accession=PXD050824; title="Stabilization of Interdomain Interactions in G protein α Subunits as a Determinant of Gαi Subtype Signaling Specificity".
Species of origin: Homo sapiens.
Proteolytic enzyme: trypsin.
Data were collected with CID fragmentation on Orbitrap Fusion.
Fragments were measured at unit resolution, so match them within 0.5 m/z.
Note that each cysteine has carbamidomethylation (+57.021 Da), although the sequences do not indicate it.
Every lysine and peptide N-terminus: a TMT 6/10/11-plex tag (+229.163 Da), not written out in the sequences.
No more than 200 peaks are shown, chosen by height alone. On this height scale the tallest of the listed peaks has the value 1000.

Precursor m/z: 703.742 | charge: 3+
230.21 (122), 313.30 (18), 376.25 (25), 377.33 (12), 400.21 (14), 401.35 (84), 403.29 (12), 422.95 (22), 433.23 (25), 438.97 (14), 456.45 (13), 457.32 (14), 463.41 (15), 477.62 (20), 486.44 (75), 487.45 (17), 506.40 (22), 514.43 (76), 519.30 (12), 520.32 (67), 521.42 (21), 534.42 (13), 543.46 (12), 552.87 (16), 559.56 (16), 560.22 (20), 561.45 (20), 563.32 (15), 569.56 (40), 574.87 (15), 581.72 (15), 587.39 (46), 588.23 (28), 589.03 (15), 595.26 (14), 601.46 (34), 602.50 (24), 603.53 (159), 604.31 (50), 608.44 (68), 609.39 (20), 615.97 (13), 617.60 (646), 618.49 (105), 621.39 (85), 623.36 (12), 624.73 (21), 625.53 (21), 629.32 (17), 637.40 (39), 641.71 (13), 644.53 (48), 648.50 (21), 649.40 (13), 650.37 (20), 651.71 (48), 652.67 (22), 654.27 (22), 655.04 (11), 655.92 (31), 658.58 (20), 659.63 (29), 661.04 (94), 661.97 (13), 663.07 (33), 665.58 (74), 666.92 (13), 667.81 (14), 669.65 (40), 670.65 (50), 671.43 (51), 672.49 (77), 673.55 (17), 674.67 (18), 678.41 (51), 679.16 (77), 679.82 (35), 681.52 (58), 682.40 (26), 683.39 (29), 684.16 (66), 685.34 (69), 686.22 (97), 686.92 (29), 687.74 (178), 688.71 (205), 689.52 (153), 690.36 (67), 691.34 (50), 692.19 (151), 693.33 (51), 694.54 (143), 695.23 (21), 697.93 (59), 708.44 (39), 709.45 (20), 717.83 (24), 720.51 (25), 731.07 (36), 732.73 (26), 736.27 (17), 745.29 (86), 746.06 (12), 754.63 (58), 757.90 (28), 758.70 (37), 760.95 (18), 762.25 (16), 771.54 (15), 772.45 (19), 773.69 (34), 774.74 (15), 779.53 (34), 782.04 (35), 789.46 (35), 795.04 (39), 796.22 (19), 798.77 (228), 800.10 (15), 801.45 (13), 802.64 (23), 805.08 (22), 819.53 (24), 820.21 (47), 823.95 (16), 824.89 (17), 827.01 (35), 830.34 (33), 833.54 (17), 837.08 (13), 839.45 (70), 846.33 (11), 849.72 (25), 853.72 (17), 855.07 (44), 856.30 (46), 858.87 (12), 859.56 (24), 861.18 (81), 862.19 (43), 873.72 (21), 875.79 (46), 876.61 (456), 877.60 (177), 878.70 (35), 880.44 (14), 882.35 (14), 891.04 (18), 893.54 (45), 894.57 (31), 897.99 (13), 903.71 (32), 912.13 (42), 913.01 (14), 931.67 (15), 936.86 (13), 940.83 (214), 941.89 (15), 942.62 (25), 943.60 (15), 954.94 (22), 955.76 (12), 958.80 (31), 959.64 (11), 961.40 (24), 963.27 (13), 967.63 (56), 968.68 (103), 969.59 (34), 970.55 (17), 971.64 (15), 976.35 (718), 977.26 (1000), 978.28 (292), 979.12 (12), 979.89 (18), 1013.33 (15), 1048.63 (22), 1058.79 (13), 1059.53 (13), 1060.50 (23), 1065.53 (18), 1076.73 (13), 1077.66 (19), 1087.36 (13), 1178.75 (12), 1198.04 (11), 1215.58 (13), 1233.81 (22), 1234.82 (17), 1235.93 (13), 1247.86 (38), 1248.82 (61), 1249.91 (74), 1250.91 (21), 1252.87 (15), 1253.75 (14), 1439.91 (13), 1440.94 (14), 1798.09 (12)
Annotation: y8++ or b8++ = 617.60, y7 or b7 = 876.61, y12++ = 798.77, y4-H2O = 603.53, y9++ = 661.04, b11++ = 745.29, y4 = 621.39, b2 = 401.35, b3 = 514.43, a3 = 486.44, y3 = 520.32, y13++ = 855.07, y14++ = 912.13, y5 = 708.44, b4 = 601.46, y6 = 779.53, y1 = 376.25, y3 isotope = 521.42, y5 isotope = 709.45
Shortlist: {"GNISTSSKPASTSGK": 0.99}
Molecular formula: C81[13C]12H160N21[15N]3O30
Calculated monoisotopic mass: 2108.2046 Da
Backbone bonds with an ion: 10 of 14
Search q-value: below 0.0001
Source protein: E3 ubiquitin-protein ligase MYCBP2 (MYCBP2, O75592)
Protein positions: 2717-2731